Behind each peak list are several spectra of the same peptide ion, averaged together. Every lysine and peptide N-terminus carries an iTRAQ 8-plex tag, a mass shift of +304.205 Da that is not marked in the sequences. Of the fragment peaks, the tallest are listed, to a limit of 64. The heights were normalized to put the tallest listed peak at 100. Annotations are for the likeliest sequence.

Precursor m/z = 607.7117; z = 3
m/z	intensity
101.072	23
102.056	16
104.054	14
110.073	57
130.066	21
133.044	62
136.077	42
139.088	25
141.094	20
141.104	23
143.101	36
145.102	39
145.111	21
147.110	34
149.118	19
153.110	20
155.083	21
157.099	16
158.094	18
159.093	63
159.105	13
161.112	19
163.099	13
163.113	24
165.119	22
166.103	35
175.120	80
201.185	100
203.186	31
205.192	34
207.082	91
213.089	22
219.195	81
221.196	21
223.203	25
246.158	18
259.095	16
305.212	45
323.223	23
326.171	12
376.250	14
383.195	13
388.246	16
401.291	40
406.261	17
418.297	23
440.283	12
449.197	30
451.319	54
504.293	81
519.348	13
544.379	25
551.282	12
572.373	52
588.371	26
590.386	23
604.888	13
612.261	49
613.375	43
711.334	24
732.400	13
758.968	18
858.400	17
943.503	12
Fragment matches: 175.12 -> y1+ +R, 401.29 -> y3+ +II, 613.38 -> y5+ +PD, 406.26 -> b1+ +T, 519.35 -> b2+ +L, 590.39 -> b3+ +A, 604.89 -> b5++ +WK, 158.09 -> y1-NH3+, 572.37 -> b3-H2O+, 159.09 -> W immonium, 305.21 -> whole tag
Proposed sequence: TLAWKPDIIR (confidence 99%)
Molecular formula: C71[13C]14H141N21[15N]2O20
Monoisotopic mass: 1820.1134 Da
Explained intensity: 21%
Bond coverage: 6 of 9
From protein: Phosphoglycerol transferase I (mdoB, P39401)

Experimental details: The origin of the sample is Escherichia coli. Fragmentation was done with HCD.